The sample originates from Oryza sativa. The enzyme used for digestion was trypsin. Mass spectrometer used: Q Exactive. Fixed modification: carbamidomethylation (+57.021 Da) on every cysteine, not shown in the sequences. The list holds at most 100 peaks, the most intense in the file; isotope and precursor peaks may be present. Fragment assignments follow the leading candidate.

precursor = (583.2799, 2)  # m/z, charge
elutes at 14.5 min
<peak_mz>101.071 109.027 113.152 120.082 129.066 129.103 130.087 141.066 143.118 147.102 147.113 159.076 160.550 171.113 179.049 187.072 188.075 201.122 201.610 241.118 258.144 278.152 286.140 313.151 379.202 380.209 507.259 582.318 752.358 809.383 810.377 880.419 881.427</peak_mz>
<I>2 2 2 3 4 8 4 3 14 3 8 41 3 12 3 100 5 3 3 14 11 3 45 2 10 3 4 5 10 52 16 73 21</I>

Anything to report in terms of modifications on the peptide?
No, nothing to report.

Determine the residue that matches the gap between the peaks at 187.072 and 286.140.
A residue mass of 99.068, that of valine (V), matches the observed gap of 99.068.

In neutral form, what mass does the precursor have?
A neutral mass of 1164.545 Da follows from (m/z − 1.00728) × 2.

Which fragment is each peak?
147.113 -> y1, 278.152 -> y2, 379.202 -> y3, 507.259 -> y4, 752.358 -> y7, 809.383 -> y8, 880.419 -> y9, 187.072 -> b2, 286.140 -> b3, 129.103 -> y1-H2O, 130.087 -> y1-NH3, 159.076 -> a2, 258.144 -> a3, 129.066 -> internal AG, 143.118 -> internal AV-CO, 171.113 -> internal AV, 101.071 -> immonium Q, 188.075 -> b2 iso1, 380.209 -> y3 iso1, 881.427 -> y9 iso1

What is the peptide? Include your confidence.
DAVAGGSTQTMK
Estimated probability: 99%

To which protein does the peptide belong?
Uncharacterized protein (OsJ_17967, B9FK56), residues 617 to 628 (other genes whose proteins hold it: 1).